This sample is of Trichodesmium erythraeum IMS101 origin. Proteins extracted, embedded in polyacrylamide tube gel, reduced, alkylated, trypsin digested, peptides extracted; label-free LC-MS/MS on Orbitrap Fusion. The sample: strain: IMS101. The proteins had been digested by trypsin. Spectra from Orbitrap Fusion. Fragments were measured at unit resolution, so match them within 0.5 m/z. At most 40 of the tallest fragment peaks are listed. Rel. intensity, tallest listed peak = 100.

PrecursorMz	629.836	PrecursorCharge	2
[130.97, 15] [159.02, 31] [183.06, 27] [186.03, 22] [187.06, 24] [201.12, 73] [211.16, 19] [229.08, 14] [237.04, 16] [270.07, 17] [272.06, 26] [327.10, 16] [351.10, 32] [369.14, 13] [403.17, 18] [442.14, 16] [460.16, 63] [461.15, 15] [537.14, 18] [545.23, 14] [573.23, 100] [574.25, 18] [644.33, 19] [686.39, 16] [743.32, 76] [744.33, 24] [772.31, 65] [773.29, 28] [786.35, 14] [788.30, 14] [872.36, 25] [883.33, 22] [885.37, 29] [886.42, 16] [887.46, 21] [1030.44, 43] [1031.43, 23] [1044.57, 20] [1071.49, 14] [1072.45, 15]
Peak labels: 403.17 [y4], 460.16 [y5 +G], 573.23 [y6 +L], 686.39 [y7 +I], 743.32 [y8 +G], 872.36 [y9 +E], 1030.44 [y11 +GT], 229.08 [b2 +EV], 442.14 [y5-H2O], 211.16 [b2-H2O], 369.14 [b4-H2O], 201.12 [a2], 885.37 [a10], 461.15 [y5 iso1], 574.25 [y6 iso1], 744.33 [y8 iso1], 1031.43 [y11 iso1]
Likeliest peptide: EVGTEGILGGQAK - almost certain, 99%
Mods: none | Calculated mass: 1257.6565 Da | Share of listed intensity explained: 53% | Cleavages seen: 7 of 12 | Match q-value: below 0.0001 | Neutral mass: 1257.657 Da